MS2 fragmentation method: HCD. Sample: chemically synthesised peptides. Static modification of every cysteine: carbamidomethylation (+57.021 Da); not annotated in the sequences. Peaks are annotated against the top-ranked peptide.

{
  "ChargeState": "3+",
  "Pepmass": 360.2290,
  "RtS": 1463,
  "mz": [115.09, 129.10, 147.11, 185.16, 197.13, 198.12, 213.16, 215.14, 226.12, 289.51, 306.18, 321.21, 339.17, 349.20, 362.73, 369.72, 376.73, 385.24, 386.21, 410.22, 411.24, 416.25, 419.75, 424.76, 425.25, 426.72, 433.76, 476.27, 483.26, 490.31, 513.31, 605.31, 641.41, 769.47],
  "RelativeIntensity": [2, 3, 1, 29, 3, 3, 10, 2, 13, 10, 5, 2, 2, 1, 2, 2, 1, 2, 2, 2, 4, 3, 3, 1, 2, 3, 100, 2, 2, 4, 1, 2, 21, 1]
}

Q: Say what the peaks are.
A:
y1 147.11
y6 641.41
y6 2+ 321.21
y7 769.47
y7 2+ 385.24
y8 2+ 433.76
y8 3+ 289.51
y9 2+ 490.31
b2 213.16
y1-H2O 129.10
y7-NH3 2+ 376.73
a2 185.16
internal PQ-CO 198.12
internal PQ 226.12

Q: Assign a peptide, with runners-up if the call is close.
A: VLPQPRLGAK
Certainty: 0.99